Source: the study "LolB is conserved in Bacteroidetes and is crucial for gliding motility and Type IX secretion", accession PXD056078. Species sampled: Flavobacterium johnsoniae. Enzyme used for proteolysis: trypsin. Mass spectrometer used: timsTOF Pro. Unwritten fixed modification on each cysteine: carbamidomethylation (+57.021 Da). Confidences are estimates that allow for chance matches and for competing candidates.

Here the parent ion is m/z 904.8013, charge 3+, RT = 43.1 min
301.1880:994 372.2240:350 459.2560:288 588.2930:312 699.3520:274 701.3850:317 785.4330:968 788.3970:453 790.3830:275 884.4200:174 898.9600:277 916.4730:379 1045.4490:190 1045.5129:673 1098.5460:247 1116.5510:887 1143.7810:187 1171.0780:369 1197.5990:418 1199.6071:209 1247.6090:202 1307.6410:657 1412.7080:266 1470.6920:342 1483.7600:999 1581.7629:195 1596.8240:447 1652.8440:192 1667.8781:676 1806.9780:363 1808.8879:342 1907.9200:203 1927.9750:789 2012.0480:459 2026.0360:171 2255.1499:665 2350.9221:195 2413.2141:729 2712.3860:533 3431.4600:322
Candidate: KMANAGLVPSDVTQAIAEQSLESAPGK
Confidence in the match: very likely
Mods: none | Molecular formula: C115H194N32O41S | Theoretical neutral mass: 2711.3800 Da | Precursor mass error: +0.8 ppm | Explained intensity: 64% | Backbone bonds with an ion: 11 of 26 | Species: Flavobacterium johnsoniae | Stretches of unproven order: K1-V8, P9-Q14, Q19-S20, P25-K27
Peak identities:
301.1880 y(3)
372.2240 y(4)
459.2560 y(5)
588.2930 y(6)
701.3850 y(7)
785.4330 b(8)
898.9600 b(18)(2+)
916.4730 y(9)
1045.5129 y(10)
1098.5460 y(11)-H2O
1116.5510 y(11)
1171.0780 b(23)(2+)
1197.5990 b(24)-H2O(2+)
1412.7080 b(14)
1483.7600 b(15)
1596.8240 b(16)
1667.8781 b(17)
1907.9200 b(19)-NH3
1927.9750 y(19)
2012.0480 b(20)
2712.3860 parent